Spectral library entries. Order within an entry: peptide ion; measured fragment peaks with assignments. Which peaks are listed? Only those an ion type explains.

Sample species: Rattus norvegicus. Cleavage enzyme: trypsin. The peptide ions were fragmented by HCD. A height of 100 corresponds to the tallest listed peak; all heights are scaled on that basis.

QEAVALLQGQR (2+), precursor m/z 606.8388
597.835 / 100 p-H2O^2+
785.461 / 78 y7
601.341 / 43 y5
714.426 / 34 y6
955.569 / 30 y9
329.146 / 23 b3
258.109 / 23 b2
488.255 / 22 y4
884.537 / 21 y8
482.225 / 21 b5-NH3
102.056 / 20 imm E
411.186 / 20 b4-NH3
360.200 / 17 y3
241.082 / 15 b2-NH3
230.113 / 14 a2
312.120 / 12 b3-NH3
240.097 / 11 b2-H2O
410.205 / 10 b4-H2O
175.119 / 9 y1
311.135 / 8 b3-H2O
101.071 / 8 a1
428.213 / 7 b4
Posterior probability: 0.99

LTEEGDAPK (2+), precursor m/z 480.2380
129.103 / 100 y1-H2O
745.339 / 85 y7
846.388 / 52 y8
187.145 / 47 a2
147.113 / 46 y1
244.166 / 35 y2
215.139 / 34 b2
130.086 / 33 y1-NH3
616.294 / 28 y6
487.253 / 26 y5
197.129 / 10 b2-H2O
727.330 / 9 y7-H2O
102.055 / 9 imm E
315.205 / 7 y3
Posterior probability: 0.99

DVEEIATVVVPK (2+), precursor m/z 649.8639
187.108 / 100 a2
244.166 / 74 y2
713.456 / 62 y7
215.103 / 56 b2
473.187 / 47 b4
344.144 / 34 b3
826.539 / 31 y8
343.233 / 29 y3
955.593 / 23 y9
642.419 / 23 y6
147.113 / 15 y1
541.372 / 13 y5
129.102 / 13 y1-H2O
Posterior probability: 0.99